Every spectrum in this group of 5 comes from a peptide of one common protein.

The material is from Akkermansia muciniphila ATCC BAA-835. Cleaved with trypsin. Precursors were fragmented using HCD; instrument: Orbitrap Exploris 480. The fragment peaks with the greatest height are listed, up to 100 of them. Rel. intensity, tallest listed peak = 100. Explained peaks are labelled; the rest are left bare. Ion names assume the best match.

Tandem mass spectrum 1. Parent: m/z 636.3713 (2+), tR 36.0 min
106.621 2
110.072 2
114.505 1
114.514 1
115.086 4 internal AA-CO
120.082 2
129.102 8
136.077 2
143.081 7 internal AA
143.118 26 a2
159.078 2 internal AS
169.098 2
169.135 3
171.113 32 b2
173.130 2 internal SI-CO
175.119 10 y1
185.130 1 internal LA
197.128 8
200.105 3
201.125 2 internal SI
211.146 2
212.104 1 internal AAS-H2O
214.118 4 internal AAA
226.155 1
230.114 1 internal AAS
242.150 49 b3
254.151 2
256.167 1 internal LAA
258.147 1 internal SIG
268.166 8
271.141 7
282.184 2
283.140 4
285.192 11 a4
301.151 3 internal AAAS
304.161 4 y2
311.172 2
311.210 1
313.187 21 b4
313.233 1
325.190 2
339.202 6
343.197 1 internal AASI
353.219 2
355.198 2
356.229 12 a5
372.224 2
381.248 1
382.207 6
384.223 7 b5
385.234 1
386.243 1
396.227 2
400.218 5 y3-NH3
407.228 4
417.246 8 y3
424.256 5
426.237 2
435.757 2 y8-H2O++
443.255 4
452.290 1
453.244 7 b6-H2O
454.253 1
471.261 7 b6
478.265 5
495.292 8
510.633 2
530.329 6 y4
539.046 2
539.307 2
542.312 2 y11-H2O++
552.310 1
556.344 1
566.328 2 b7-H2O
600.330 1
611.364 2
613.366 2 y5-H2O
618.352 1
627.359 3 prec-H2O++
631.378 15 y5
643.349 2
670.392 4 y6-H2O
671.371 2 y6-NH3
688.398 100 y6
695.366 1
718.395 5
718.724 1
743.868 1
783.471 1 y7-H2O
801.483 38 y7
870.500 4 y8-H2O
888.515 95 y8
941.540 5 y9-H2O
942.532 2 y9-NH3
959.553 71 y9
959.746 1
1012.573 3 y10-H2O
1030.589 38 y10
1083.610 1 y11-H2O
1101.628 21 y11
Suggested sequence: GLAAASIGTLLER
Confidence: secure
Also possible: none found

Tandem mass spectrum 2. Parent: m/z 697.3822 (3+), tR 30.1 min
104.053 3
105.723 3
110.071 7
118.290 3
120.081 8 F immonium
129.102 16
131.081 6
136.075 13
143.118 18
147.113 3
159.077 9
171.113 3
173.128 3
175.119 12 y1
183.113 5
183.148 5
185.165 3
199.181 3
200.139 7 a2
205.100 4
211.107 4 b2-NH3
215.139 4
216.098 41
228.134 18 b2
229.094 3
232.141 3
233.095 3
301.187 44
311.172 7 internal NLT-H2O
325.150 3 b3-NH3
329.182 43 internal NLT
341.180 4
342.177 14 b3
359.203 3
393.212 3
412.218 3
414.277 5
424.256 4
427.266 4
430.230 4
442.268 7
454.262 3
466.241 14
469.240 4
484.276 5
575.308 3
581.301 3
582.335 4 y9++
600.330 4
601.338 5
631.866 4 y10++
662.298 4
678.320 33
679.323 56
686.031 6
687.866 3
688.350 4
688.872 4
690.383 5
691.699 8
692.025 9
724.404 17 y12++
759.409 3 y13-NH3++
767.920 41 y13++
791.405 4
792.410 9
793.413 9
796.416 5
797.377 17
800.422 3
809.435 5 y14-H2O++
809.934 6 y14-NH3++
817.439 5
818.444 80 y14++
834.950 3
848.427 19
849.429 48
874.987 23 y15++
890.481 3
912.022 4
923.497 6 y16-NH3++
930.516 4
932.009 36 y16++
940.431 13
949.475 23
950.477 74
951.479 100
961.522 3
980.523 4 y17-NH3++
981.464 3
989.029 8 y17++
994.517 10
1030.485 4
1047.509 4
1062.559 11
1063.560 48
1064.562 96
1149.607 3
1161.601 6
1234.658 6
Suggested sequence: LNNLTSGQVFESVLRKER
Confidence: secure
Also possible: none found

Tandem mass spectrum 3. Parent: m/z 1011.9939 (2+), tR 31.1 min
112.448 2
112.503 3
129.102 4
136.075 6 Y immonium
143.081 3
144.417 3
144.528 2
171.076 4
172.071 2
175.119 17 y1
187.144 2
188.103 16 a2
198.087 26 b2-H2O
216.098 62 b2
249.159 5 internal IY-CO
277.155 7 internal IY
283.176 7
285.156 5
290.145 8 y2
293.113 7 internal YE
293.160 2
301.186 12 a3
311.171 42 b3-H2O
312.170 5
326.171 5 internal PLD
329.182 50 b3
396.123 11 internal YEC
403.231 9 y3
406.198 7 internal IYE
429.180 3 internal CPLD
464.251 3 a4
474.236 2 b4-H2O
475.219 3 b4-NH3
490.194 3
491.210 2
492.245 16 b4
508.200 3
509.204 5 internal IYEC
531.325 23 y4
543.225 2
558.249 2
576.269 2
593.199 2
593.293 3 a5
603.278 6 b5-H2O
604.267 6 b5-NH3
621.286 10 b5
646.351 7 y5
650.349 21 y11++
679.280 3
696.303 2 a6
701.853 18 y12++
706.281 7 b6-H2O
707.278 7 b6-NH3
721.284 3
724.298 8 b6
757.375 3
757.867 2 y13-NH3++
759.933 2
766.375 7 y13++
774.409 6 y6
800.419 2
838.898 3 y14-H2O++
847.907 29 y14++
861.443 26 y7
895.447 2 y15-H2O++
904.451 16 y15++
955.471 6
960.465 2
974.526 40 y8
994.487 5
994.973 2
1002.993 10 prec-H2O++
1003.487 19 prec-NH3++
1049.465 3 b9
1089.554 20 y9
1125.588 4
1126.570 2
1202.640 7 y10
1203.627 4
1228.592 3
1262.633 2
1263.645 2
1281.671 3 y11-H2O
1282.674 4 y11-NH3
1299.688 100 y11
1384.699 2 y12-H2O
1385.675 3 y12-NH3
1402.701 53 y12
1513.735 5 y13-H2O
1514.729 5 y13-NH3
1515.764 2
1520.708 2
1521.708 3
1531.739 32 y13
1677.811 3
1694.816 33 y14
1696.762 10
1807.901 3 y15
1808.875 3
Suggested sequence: NTIYECPLDLSQDKIDR
Confidence: secure
Also possible: none found

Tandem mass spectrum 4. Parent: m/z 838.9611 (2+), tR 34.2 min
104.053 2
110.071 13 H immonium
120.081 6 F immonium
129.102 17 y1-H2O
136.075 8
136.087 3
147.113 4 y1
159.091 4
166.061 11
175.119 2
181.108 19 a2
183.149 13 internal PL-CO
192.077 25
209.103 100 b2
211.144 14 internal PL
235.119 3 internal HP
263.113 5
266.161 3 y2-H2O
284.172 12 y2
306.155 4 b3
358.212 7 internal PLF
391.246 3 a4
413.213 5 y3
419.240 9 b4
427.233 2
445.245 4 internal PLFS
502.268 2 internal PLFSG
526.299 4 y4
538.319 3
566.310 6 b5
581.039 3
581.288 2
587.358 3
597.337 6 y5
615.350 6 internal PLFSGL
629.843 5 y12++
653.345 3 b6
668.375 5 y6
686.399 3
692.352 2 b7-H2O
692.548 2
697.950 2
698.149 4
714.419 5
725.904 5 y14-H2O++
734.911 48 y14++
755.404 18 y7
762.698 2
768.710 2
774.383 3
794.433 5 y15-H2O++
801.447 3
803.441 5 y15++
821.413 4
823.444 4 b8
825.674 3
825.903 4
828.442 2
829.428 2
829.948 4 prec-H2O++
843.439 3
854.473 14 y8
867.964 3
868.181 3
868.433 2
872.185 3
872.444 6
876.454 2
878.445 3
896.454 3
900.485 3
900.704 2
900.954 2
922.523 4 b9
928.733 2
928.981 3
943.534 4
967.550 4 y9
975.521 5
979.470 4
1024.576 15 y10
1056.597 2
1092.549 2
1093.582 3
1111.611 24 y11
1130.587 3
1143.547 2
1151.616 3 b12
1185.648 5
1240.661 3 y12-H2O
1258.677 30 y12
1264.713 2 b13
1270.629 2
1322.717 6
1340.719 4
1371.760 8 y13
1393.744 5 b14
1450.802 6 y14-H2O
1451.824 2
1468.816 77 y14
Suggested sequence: AHPLFSGLVSAALEHK
Confidence: secure
Also possible: none found

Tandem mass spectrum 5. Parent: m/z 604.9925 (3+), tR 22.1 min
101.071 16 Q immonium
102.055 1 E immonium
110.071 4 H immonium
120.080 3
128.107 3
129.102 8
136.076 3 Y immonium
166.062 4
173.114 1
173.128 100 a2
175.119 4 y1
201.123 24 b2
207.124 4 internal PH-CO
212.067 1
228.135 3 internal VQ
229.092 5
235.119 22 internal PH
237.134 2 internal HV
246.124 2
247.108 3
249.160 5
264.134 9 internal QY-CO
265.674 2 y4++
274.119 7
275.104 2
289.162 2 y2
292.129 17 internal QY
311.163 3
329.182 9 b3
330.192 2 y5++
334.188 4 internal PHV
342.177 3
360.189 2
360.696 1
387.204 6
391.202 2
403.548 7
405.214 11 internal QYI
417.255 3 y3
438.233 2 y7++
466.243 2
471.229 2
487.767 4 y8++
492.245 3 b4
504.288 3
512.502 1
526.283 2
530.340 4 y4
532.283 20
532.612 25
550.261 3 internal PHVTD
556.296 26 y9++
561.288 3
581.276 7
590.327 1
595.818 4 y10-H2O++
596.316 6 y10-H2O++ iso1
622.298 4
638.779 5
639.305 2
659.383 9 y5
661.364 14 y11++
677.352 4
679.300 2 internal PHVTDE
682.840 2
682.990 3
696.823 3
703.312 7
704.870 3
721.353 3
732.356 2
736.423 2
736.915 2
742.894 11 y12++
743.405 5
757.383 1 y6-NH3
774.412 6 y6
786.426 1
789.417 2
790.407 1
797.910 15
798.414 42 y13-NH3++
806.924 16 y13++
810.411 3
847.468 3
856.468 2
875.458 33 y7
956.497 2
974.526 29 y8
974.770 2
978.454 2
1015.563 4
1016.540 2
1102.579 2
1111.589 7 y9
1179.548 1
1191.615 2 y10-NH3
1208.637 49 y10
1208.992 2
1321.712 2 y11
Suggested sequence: TVQYIPHVTDEIKNR
Confidence: secure
Also possible: none found
Probably co-isolated: NNLLAGKSPAGLSSVQTR, 3+, precursor 605.00. Ions: 229.092 b2, 342.177 b3, 590.327 y5, 677.352 y6, 847.468 y8, 1102.579 y11

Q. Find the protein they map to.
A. CTP synthase (pyrG, B2ULX0).

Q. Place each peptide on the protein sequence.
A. GLAAASIGTLLER (17-29), LNNLTSGQVFESVLRKER (85-102), TVQYIPHVTDEIKNR (110-124), NTIYECPLDLSQDKIDR (243-259), AHPLFSGLVSAALEHK (517-532).

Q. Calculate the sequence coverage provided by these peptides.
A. 79 of 535 amino acid residues (15%).